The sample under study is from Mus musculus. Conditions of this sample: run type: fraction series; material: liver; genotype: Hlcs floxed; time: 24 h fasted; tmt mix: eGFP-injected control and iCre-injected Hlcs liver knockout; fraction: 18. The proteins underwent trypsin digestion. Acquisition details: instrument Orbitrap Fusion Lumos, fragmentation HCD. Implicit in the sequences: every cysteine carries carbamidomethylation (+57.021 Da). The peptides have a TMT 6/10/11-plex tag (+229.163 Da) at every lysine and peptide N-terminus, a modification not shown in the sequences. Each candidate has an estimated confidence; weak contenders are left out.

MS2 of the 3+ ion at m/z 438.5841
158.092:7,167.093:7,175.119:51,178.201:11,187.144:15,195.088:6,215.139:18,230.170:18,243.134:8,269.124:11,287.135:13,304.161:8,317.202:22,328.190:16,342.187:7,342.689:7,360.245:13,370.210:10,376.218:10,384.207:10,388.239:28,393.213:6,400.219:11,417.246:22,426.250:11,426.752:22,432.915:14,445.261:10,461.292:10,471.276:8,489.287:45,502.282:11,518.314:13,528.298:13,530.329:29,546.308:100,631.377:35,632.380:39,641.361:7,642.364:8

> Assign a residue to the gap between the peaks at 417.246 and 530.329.
The match is leucine or isoleucine (L/I): gap 113.083, residue mass 113.084.

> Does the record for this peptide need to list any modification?
No, none.

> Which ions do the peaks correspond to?
158.09 -> y1-NH3; 167.09 -> int GH-CO; 175.12 -> y1; 187.14 -> int TL-CO; 195.09 -> int GH; 215.14 -> int TL; 230.17 -> tag ion; 243.13 -> int LE; 287.14 -> y2-NH3; 304.16 -> y2; 317.20 -> b1; 342.19 -> b5²⁺; 360.25 -> a2; 388.24 -> b2; 400.22 -> y3-NH3; 417.25 -> y3; 461.29 -> a3; 471.28 -> b3-H2O; 489.29 -> b3; 518.31 -> a4; 528.30 -> b4-H2O; 530.33 -> y4; 546.31 -> b4; 631.38 -> y5

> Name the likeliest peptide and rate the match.
SATGHTLLER
Probability correct: 99%